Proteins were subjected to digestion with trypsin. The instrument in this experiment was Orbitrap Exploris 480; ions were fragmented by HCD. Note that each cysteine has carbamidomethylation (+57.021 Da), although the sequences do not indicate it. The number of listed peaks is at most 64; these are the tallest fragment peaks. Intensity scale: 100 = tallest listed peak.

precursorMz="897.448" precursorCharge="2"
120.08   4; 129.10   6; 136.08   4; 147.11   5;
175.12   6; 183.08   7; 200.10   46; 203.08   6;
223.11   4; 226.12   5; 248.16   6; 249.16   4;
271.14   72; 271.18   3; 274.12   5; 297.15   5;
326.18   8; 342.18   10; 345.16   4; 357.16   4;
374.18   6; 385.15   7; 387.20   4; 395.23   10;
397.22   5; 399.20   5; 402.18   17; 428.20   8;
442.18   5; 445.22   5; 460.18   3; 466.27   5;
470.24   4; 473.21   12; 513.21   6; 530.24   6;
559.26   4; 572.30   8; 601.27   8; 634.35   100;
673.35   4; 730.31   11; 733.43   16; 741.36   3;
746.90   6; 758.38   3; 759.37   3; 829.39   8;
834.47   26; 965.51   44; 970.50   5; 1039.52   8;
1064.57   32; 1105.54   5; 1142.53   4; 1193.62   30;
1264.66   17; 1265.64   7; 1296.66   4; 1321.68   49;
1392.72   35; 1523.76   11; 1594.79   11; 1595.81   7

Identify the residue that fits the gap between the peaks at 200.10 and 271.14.
Here the gap is 71.04, a match for alanine (A) with its residue mass of 71.04.

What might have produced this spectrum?
* AQAMAGAEVMTVPAAFTK (confidence 0.99)

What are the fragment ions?
147.11 -> y1+ +K, 248.16 -> y2+ +T, 395.23 -> y3+ +F, 466.27 -> y4+ +A, 634.35 -> y6+ +PA, 733.43 -> y7+ +V, 834.47 -> y8+ +T, 965.51 -> y9+ +M, 1064.57 -> y10+ +V, 1193.62 -> y11+ +E, 1264.66 -> y12+ +A, 1321.68 -> y13+ +G, 1392.72 -> y14+ +A, 1523.76 -> y15+ +M, 1594.79 -> y16+ +A, 200.10 -> b2+ +AQ, 271.14 -> b3+ +A, 402.18 -> b4+ +M, 473.21 -> b5+ +A, 530.24 -> b6+ +G, 601.27 -> b7+ +A, 730.31 -> b8+ +E, 829.39 -> b9+ +V, 129.10 -> y1-H2O+, 183.08 -> b2-NH3+, 385.15 -> b4-NH3+, 513.21 -> b6-NH3+, 1142.53 -> b12-H2O+, 374.18 -> a4+, 445.22 -> a5+, 203.08 -> internal-AM, 274.12 -> internal-AMA, 387.20 -> internal-PAAF, 120.08 -> imm. F

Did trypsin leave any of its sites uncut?
Missed cleavages: none.

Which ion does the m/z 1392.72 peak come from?
The peak at m/z 1392.72 is assigned to y14+, which represents the last 14 residues (AGAEVMTVPAAFTK), charge 1+.

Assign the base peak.
The annotation at m/z 634.35 is y6+, which stands for the last 6 residues (PAAFTK), charge 1+.

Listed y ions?
y1, y2, y3, y4, y6, y7, y8, y9, y10, y11, y12, y13, y14, y15 and y16.